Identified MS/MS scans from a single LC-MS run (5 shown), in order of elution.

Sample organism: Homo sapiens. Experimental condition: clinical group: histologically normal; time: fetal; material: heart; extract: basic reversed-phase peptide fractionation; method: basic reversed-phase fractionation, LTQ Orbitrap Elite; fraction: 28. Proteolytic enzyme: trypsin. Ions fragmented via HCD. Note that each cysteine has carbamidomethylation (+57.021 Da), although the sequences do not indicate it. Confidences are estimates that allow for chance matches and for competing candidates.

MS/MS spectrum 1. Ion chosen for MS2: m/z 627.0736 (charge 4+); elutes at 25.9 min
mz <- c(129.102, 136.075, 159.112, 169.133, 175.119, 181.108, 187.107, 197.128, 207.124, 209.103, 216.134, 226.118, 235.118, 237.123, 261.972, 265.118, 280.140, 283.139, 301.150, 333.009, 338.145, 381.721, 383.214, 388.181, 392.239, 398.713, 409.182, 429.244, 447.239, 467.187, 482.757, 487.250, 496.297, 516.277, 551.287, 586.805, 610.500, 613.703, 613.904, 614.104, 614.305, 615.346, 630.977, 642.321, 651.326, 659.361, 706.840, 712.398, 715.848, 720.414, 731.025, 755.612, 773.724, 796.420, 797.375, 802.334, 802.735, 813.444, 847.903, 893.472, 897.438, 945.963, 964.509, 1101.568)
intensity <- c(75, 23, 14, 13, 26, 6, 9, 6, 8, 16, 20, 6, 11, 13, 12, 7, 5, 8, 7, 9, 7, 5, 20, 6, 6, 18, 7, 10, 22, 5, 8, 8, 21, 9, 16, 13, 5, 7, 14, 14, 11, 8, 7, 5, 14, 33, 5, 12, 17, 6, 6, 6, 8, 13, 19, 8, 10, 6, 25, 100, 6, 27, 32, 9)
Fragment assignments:
- y1, 175.119
- y3, 383.214
- y4, 496.297
- y5, 659.361
- y6, 796.420
- y6^2+, 398.713
- y7, 893.472
- y7^2+, 447.239
- y8, 964.509
- y8^2+, 482.757
- y9, 1101.568
- y9^2+, 551.287
- y10^2+, 586.805
- y11^2+, 651.326
- y12^2+, 715.848
- y13^2+, 797.375
- y14^2+, 847.903
- y15^2+, 897.438
- y16^2+, 945.963
- y16^3+, 630.977
- y19^3+, 731.025
- y20^3+, 773.724
- y21^3+, 802.735
- b2, 187.107
- b5, 487.250
- b6, 615.346
- b7, 712.398
- y11-H2O^2+, 642.321
- y12-H2O^2+, 706.840
- a2, 159.112
- internal PV-CO, 169.133
- internal AH-CO, 181.108
- internal PV, 197.128
- internal PH-CO, 207.124
- internal AH, 209.103
- internal SK, 216.134
- internal PH, 235.118
- internal TY-CO, 237.123
- internal TY, 265.118
- internal AHA, 280.140
- internal KGD, 301.150
- internal EAH, 338.145
- internal SKGD, 388.181
- internal EAHA, 409.182
- internal KGDK, 429.244
- internal EEAH, 467.187
- imm(Y), 136.075
Peptide call: VSKGDKPVTYEEAHAPHYIAHR [0.99]
Mods: none

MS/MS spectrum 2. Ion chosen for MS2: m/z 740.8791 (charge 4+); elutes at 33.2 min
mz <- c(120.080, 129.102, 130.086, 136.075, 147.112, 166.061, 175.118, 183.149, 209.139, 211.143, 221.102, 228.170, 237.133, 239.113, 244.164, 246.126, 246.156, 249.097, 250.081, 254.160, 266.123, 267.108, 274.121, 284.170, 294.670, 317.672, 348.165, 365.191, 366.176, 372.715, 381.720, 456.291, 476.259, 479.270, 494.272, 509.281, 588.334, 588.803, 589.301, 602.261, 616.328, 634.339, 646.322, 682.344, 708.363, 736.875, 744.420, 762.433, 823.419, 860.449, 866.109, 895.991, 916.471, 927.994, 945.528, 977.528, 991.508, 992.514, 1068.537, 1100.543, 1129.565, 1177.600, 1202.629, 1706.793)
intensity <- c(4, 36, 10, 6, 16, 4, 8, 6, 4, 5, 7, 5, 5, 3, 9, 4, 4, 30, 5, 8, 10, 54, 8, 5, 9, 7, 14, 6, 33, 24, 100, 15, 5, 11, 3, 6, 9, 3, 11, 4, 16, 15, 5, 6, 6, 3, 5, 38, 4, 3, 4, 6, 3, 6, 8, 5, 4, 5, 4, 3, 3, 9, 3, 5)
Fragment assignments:
- y1, 147.112
- y2, 284.170
- y4, 509.281
- y6, 762.433
- y6^2+, 381.720
- y8, 991.508
- y11^2+, 682.344
- y14^2+, 860.449
- b2, 267.108
- b3, 366.176
- b4, 494.272
- y1-H2O, 129.102
- y1-NH3, 130.086
- b2-H2O, 249.097
- b3-H2O, 348.165
- b4-H2O, 476.259
- b10-CH4SO, 1177.600
- a2, 239.113
- internal PL-CO, 183.149
- internal HV-CO, 209.139
- internal PL, 211.143
- internal VK, 228.170
- internal HV, 237.133
- internal IC-CO, 246.126
- internal PR, 254.160
- internal QH, 266.123
- internal IC, 274.121
- internal PRPQ, 479.270
- internal PRPQH, 616.328
- imm(F), 120.080
- y8 M+1, 992.514
Peptide call: EHVKPLFNM[Oxidation]EDKICLVNDPRPQHK [0.90]
Mods: oxidation on M9

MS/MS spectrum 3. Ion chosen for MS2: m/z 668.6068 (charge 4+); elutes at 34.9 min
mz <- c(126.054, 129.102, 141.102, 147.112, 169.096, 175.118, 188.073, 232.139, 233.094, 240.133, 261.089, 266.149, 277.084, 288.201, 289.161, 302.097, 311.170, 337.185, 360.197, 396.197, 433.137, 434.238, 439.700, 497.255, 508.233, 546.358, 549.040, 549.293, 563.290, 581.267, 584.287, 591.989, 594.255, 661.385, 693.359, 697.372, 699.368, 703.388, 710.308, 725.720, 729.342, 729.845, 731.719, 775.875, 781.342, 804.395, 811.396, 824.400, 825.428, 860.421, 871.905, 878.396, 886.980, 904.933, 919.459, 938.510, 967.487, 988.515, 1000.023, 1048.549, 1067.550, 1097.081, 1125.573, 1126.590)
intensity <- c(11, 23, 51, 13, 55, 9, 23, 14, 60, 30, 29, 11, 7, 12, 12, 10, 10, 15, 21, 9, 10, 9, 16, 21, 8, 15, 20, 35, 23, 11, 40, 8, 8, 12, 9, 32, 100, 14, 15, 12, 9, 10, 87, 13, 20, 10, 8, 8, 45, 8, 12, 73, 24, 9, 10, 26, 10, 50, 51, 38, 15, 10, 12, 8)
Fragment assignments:
- y1, 147.112
- y5, 546.358
- y6, 661.385
- y15^2+, 886.980
- y17^2+, 1000.023
- y18^2+, 1048.549
- y18^3+, 699.368
- y19^2+, 1097.081
- y19^3+, 731.719
- b3, 240.133
- b4, 311.170
- y1-H2O, 129.102
- internal PAP, 266.149
- internal APAP, 337.185
- internal PAPAP, 434.238
Peptide call: AAPAPAPPPEPERPKEVEFDASKIK [0.90]
Mods: none

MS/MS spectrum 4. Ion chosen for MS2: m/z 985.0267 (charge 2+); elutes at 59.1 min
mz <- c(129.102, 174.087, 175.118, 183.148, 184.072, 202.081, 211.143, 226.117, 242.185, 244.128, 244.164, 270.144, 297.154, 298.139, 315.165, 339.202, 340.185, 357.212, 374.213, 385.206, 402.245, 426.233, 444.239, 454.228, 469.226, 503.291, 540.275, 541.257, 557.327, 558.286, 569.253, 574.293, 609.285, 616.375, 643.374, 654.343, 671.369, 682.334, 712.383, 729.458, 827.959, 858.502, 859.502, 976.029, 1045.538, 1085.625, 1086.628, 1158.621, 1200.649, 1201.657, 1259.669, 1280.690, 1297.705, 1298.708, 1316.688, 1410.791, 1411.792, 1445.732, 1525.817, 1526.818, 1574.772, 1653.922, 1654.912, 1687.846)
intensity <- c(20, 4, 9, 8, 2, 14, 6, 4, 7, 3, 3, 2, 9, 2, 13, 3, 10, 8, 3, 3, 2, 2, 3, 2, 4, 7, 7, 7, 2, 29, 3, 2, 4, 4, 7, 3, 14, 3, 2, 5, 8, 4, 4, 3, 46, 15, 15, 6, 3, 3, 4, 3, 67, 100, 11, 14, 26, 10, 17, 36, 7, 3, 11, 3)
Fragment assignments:
- y1, 175.118
- y3, 402.245
- y4, 503.291
- y5, 616.375
- y6, 729.458
- y7, 858.502
- y9, 1085.625
- y10, 1200.649
- y11, 1297.705
- y12, 1410.791
- y13, 1525.817
- y14, 1653.922
- b2, 202.081
- b3, 315.165
- b5, 558.286
- b6, 671.369
- y11-NH3, 1280.690
- b2-H2O, 184.072
- b3-H2O, 297.154
- b3-NH3, 298.139
- b4-NH3, 426.233
- b5-H2O, 540.275
- b5-NH3, 541.257
- b6-NH3, 654.343
- a2, 174.087
- a6, 643.374
- parent-NH3^2+, 976.029
- internal LKD, 357.212
- internal PDVQE, 569.253
- internal PDVQEL, 682.334
- y7 M+1, 859.502
- y9 M+1, 1086.628
- y10 M+1, 1201.657
- y11 M+1, 1298.708
- y12 M+1, 1411.792
- y13 M+1, 1526.818
- y14 M+1, 1654.912
Peptide call: NSLKDLPDVQELITQVR via the M+1 peak [0.85]
Mods: none

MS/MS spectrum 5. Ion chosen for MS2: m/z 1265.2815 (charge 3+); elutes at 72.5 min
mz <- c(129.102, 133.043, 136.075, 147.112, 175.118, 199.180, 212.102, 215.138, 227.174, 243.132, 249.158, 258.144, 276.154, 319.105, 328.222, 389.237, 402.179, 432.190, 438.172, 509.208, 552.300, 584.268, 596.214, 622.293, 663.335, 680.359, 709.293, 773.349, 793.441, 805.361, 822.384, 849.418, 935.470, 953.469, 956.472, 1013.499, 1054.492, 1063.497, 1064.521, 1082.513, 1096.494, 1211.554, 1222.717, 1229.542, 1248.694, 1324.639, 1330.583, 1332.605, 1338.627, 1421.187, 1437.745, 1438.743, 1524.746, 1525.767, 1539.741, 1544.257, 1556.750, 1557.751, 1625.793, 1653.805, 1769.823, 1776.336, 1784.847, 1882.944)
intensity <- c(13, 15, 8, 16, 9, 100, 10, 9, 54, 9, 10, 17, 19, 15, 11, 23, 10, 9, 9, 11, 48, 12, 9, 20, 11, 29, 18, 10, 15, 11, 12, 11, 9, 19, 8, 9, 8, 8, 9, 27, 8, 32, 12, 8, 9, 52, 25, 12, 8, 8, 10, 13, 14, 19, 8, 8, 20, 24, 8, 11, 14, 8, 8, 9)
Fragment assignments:
- y1, 147.112
- y2, 276.154
- y3, 389.237
- y4, 552.300
- y5, 680.359
- y6, 793.441
- y7, 953.469
- y8, 1082.513
- y9, 1211.554
- y10, 1324.639
- y12, 1524.746
- b2, 227.174
- b3, 328.222
- b7, 822.384
- b8, 935.470
- b14, 1556.750
- b15, 1653.805
- y1-H2O, 129.102
- y2-H2O, 258.144
- y5-NH3, 663.335
- b7-NH3, 805.361
- a2, 199.180
- internal PN, 212.102
- internal IT, 215.138
- internal LE, 243.132
- internal TGC, 319.105
- internal CLQ, 402.179
- internal ITGC, 432.190
- internal NHAD, 438.172
- internal PNSGLD, 584.268
- imm(C(cam)), 133.043
- imm(Y), 136.075
- b14 M+1, 1557.751
Peptide call: LITGCYNILANHADPNSGLDESILEECLQYLEK via the M+1 peak [0.85]
Mods: only the fixed ones